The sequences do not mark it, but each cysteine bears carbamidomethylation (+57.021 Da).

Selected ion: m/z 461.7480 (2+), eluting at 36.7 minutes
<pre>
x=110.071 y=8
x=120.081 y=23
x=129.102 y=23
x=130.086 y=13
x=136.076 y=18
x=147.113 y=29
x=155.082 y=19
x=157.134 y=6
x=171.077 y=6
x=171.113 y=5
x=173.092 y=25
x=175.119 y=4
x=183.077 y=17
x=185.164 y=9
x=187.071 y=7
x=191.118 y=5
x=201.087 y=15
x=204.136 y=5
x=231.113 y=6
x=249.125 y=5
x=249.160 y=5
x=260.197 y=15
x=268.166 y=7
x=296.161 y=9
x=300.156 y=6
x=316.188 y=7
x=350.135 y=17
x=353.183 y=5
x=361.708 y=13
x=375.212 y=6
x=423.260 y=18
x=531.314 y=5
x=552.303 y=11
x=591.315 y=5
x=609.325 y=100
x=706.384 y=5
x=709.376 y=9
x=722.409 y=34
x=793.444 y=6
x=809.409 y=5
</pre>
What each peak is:
y1	147.11
y2	260.20
y3	423.26
y4	552.30
y5	609.33
y6	722.41
y6^2+	361.71
y7	793.44
b2	201.09
y1-18	129.10
y1-17	130.09
y5-18	591.32
b2-18	183.08
b3-18	296.16
b4-18	353.18
a2	173.09
internal LG	171.11
internal GE	187.07
internal LGE	300.16
internal GEY	350.14
Y immonium	136.08
Candidate peptides:
#1 EALGEYLK | 99%
PTMs: none
Formula: C42H67N9O14
Calculated monoisotopic mass: 921.4807 Da
Error: +0.8 ppm
Precursor neutral mass: 921.481 Da

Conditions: Organism: Mus musculus. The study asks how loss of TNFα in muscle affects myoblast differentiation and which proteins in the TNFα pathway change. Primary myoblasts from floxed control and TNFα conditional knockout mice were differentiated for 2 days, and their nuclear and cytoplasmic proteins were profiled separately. Sample conditions: material: primary myoblasts; genotype: floxed control (Tnf flox); time: 2 days differentiation; extract: cytoplasmic protein fraction. Protease used: trypsin. Fragmentation by HCD; spectra measured on Orbitrap Exploris 480.